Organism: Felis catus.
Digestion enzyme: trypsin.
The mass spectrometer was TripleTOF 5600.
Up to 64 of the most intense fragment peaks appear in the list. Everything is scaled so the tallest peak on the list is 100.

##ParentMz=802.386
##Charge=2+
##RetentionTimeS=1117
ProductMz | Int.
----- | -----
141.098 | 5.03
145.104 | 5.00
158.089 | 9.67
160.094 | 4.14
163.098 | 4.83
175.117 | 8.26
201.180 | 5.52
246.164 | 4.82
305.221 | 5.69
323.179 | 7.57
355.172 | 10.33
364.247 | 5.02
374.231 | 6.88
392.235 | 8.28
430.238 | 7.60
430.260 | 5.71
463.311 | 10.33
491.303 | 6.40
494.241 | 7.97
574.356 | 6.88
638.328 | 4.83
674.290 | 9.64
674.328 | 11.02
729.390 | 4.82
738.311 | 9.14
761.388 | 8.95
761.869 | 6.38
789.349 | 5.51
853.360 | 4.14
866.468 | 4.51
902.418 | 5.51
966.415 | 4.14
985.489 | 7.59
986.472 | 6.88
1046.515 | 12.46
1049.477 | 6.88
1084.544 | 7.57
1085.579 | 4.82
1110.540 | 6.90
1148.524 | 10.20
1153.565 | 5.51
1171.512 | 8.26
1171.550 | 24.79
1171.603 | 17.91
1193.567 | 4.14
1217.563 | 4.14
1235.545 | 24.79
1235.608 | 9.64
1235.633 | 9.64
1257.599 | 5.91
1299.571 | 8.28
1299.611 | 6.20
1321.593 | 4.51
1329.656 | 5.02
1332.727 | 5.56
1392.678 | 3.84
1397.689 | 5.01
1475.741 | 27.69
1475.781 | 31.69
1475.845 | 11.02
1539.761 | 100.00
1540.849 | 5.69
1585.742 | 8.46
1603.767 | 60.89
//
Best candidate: (itraq8)-SVM(ox)IDEDM(ox)TAR (90%)
Mods: an iTRAQ 8-plex tag on the N-terminus, oxidation on M3 and oxidation on M8; Molecular formula: C57[13C]7H110N17[15N]O25S2; Protein: Scaffold protein ILK (ILK, A0ABI7Z7G9); Position in protein: 292-302; Organism: Felis catus; Residues whose order the peaks leave open: S1-V2, I4-D5, E6-D7, M8-A10
Interpreted peaks:
* 158.09 = y(1)-NH3
* 175.12 = y(1)
* 364.25 = a(1)
* 463.31 = a(2)
* 491.30 = b(2)
* 494.24 = y(4)
* 574.36 = b(3)-CH4SO
* 738.31 = y(6)
* 866.47 = b(5)
* 902.42 = y(8)-CH4SO
* 966.42 = y(8)
* 1110.54 = b(7)
* 1148.52 = y(10)-CH4SO
* 1193.57 = b(8)-CH4SO
* 1603.77 = p